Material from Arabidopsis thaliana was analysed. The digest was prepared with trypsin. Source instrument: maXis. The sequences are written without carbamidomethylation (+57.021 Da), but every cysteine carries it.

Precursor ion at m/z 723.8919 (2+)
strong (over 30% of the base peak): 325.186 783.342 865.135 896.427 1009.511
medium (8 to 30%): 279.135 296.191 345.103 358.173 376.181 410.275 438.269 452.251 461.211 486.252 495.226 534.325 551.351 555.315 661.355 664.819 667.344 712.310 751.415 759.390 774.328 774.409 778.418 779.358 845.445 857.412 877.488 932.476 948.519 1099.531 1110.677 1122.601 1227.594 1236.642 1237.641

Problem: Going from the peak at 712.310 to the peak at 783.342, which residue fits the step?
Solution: Gap: 71.032 | Match: alanine (A) | Residue mass: 71.037

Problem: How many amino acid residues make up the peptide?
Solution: 12 amino acid residues.

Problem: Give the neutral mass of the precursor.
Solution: 1445.769 Da, found by subtracting 1.00728 from the m/z and multiplying the difference by 2.

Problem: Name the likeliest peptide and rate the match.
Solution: IPNLILAEYMNR
Certainty: secure

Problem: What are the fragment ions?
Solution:
896.43 → y7+
783.34 → y6+
325.19 → b3+
1009.51 → y8+
438.27 → b4+
410.28 → a4+
551.35 → b5+
1122.60 → y9+
667.34 → y11++
1236.64 → y10+
534.33 → b5-NH3+
712.31 → y5+